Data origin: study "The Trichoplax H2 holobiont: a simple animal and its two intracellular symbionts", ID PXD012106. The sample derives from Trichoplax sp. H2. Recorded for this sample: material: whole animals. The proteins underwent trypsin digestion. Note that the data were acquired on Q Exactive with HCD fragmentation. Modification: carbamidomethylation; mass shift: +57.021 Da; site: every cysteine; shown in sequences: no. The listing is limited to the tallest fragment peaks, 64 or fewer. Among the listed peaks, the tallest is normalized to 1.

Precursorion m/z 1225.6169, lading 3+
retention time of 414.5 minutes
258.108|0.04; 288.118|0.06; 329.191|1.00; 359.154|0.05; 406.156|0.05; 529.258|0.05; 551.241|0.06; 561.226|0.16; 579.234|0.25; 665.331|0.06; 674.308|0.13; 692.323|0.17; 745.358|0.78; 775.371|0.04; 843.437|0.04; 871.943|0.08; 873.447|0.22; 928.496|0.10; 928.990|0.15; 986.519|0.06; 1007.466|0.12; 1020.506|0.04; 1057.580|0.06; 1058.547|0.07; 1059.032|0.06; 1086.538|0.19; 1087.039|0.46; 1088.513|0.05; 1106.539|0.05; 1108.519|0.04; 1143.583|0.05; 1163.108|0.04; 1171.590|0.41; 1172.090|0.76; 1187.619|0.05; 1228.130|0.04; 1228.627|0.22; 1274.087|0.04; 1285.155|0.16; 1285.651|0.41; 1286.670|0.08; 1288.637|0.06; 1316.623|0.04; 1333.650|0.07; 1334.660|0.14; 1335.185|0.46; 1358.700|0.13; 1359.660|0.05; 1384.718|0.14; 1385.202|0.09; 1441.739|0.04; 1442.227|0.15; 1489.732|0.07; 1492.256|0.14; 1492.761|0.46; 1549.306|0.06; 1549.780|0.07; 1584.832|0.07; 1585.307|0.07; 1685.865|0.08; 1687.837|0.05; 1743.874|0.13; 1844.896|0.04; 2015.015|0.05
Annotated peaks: 329.191 (y3+ +GPR) | 745.358 (y7+) | 873.447 (y8+ +K) | 1057.580 (y10+ +AL) | 1358.700 (y13+ +ATE) | 1489.732 (y14+ +M) | 1685.865 (y16+ +PV) | 843.437 (y16++) | 871.943 (y17++ +G) | 928.496 (y18++ +L) | 1086.538 (y22++) | 1171.590 (y24++ +GI) | 1228.130 (y25++ +I) | 1285.155 (y26++ +N) | 1441.739 (y29++ +DVV) | 1492.256 (y30++ +T) | 579.234 (b6+) | 692.323 (b7+ +I) | 1007.466 (b10+ +TDV) | 1106.539 (b11+ +V) | 1333.650 (b13+ +NI) | 1020.506 (y20-H2O++) | 561.226 (b6-H2O+) | 674.308 (b7-H2O+) | 775.371 (b8-H2O+) | 1088.513 (b11-H2O+) | 1316.623 (b13-NH3+) | 1687.837 (b18-NH3+) | 551.241 (a6+) | 258.108 (internal GEA) | 288.118 (internal TGE) | 359.154 (internal TGEA) | 928.990 (y18++ iso1) | 1087.039 (y22++ iso1) | 1172.090 (y24++ iso1) | 1285.651 (y26++ iso1) | 1492.761 (y30++ iso1)
Match: GYTGEAITDVVNIGIGGSDLGPVMATEALKPFGDGPR
Confidence in the match: 90%
Mods: none
Formula: C161H256N42O54S
Precursor mass error: -0.2 ppm
Intensity explained: 75%
From protein: Glucose-6-phosphate isomerase (TRIADDRAFT_19465, B3RJ35)
Observed mass: 3673.829 Da